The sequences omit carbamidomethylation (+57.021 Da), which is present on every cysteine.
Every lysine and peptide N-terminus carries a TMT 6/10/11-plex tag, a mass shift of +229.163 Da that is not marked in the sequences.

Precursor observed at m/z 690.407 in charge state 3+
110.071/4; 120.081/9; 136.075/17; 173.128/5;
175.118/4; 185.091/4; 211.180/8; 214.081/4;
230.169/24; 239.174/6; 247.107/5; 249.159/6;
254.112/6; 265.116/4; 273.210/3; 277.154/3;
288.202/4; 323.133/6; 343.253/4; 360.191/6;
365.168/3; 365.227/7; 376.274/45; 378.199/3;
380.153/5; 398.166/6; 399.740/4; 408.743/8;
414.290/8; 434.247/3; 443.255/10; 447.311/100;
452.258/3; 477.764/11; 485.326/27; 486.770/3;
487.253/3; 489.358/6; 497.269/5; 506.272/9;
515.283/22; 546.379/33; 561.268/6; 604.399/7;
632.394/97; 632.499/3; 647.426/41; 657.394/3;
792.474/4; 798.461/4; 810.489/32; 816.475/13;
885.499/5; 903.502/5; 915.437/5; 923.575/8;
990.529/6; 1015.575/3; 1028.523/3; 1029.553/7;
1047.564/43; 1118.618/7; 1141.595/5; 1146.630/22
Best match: IAAFPSSSGVLYTVAK - high
Modified residues: only the fixed ones
Chemical formula: C91[13C]8H159N19[15N]2O26
Calculated mass: 2068.1974 Da
Share of listed intensity explained: 75%
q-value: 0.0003
Measured neutral mass: 2068.199 Da
Peak annotations:
120.08	imm F
136.08	imm Y
185.09	int. PS
230.17	intact tag
247.11	int. YT-H2O
249.16	int. LY-CO
265.12	int. YT
277.15	int. LY
343.25	b1+
360.19	int. LYT-H2O
376.27	y1+
378.20	int. LYT
414.29	b2+
447.31	y2+
485.33	b3+
546.38	y3+
604.40	a4+
632.39	b4+
647.43	y4+
792.47	y5-H2O+
798.46	b6-H2O+
810.49	y5+
816.48	b6+
885.50	b7-H2O+
903.50	b7+
923.58	y6+
1029.55	b9-H2O+
1047.56	b9+
1146.63	b10+

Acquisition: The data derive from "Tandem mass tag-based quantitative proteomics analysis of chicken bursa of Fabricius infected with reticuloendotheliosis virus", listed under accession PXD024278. Species sampled: Gallus gallus. Bursa ground in liquid nitrogen, TCA/acetone precipitation, SDS lysis, trypsin digestion, TMT labelling and pooling, high-pH reversed-phase fractionation into 6 fractions; nanoLC (EASY-nLC 1000) Q Exactive Plus DDA. Sample conditions: strain: specific-pathogen-free chicken; material: bursa of Fabricius; fraction: 8. Proteolysis: trypsin. The fragmentation method was HCD, and the measurements were made on Q Exactive Plus.